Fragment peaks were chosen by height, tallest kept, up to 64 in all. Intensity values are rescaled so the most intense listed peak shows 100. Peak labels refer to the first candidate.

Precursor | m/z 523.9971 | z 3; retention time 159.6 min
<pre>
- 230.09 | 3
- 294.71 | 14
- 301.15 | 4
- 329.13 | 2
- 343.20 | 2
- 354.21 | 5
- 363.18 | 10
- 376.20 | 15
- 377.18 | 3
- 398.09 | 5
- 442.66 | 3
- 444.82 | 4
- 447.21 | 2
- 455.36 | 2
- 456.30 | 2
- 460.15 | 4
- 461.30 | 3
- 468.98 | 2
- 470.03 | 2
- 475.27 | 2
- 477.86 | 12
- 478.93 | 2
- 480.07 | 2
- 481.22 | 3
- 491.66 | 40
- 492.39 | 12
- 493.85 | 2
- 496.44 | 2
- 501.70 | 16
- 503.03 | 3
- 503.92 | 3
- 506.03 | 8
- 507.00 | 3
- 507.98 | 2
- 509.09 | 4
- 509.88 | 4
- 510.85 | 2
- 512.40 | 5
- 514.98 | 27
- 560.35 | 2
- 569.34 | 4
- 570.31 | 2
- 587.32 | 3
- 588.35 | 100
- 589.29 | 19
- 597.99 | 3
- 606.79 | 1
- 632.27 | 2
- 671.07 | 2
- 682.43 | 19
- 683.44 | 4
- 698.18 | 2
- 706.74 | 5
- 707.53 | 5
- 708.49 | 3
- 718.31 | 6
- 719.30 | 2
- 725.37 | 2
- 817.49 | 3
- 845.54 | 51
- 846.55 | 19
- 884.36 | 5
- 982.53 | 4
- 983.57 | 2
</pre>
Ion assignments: y_3 588.35, b_5 845.54, b_6^2+ 491.66, b_4 682.43, y_3 M+1 589.29, b_5 M+1 846.55, y_6^2+ 501.70, y_1 376.20, y_3^2+ 294.71, y_4^2+ 363.18, b_6 982.53, b_4 M+1 683.44, y_5^2+ 444.82, b_3 569.34, b_8^2+ 597.99, y_1 M+1 377.18, y_4 725.37, b_6 M+1 983.57, b_2 456.30, b_1 343.20
Possible sequences:
#1 (tmt)-LILLYHPDK(tmt)	0.99
Molecular formula: C70[13C]8H126N14[15N]2O17
Theoretical neutral mass: 1568.9696 Da
Mass error: -0.1 ppm
Share of listed intensity explained: 66%
Bonds covered: 7 of 8
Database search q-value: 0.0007
Measured neutral mass: 1568.969 Da

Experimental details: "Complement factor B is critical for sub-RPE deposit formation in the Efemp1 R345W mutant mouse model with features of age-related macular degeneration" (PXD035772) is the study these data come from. Species: Mus musculus. The sample was digested using trypsin. Spectra were acquired by CID fragmentation; the instrument was Orbitrap Fusion Lumos. Fragments were measured at unit resolution, so match them within 0.5 m/z.